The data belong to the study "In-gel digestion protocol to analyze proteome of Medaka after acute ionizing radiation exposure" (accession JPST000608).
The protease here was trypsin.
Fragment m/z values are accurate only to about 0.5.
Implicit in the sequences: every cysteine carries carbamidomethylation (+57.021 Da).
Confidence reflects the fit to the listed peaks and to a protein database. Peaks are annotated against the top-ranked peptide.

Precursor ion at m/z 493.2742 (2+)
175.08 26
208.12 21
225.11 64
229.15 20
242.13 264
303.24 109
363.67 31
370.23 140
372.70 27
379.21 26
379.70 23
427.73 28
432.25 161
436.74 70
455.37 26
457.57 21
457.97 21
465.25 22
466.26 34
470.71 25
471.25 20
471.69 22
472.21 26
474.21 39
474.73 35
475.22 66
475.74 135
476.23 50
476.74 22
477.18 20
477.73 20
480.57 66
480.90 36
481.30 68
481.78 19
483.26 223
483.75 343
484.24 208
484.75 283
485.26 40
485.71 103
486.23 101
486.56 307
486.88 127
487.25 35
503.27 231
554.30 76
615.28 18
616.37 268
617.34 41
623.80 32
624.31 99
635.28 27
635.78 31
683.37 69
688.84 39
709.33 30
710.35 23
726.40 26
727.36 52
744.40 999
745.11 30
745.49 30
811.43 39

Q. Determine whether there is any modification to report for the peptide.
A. The answer is no.

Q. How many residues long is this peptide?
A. Residues: 8.

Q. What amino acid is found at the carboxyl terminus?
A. Arginine [R].

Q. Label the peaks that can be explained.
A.
ion	m/z
y(6)	744.40
y(5)	616.37
b(2)	242.13
y(4)	503.27
b(4)	483.26
y(3)	432.25
b(3)	370.23
y(2)	303.24
y(4)-NH3	486.23
b(5)	554.30
b(6)	683.37
b(2)-NH3	225.11
y(6)-NH3	727.36
y(5) 13C	617.34
b(7)	811.43
b(4)-NH3	466.26
y(6)-H2O	726.40
y(1)	175.08
b(4)-H2O	465.25

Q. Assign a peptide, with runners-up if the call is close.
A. LQQLAEQR [secure]

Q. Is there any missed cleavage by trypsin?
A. No.

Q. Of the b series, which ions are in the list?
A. b2, b3, b4, b5, b6 and b7.

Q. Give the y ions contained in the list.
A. y1, y2, y3, y4, y5 and y6.